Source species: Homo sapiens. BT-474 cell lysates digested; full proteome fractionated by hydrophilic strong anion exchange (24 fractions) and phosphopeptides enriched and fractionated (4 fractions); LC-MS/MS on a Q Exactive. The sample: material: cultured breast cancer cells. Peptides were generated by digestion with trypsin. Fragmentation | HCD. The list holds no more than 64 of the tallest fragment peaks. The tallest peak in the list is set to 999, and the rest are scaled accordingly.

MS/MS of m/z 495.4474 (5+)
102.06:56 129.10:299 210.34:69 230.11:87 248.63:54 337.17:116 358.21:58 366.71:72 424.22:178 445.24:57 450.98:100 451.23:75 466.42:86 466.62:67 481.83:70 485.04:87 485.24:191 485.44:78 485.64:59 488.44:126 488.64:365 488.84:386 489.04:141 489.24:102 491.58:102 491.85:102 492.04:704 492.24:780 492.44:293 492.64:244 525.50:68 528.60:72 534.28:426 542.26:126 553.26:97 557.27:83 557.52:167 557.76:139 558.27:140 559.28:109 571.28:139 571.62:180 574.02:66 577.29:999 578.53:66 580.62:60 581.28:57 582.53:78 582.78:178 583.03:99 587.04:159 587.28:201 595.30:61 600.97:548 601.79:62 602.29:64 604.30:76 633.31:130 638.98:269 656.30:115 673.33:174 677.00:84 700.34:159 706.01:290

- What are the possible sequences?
  * KTQSNNAENKRPEEDRESGRK 99%

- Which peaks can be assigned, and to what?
  102.06 is Imm-E | 129.10 is y1-H2O | 230.11 is internal-TQ | 337.17 is b6++ | 358.21 is b3 | 366.71 is y6++ | 424.22 is y7++ | 445.24 is b4 | 491.85 is parent-H2O^5 | 492.04 is parent-NH3^5 | 492.24 is parent-NH3^5 isotope | 492.44 is parent-NH3^5 2nd isotope | 492.64 is parent-NH3^5 3rd isotope | 534.28 is y13+++ | 542.26 is b5-NH3 | 553.26 is y9++ | 558.27 is b10++ | 559.28 is b5 | 577.29 is y14+++ | 581.28 is b15+++ | 600.97 is y15+++ | 601.79 is y10++ | 602.29 is y10++ isotope | 633.31 is b16+++ | 638.98 is y16+++ | 656.30 is b6-NH3 | 673.33 is b6 | 677.00 is y17+++ | 706.01 is y18+++

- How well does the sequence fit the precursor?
  Referenced to the computed m/z of 495.4486, the error is -2.4 ppm.

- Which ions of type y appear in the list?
  y6, y7, y9, y10, y13, y14, y15, y16, y17 and y18.

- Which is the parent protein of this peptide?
  Serine/threonine-protein kinase MARK2 (MARK2, Q7KZI7), residues 426 to 446.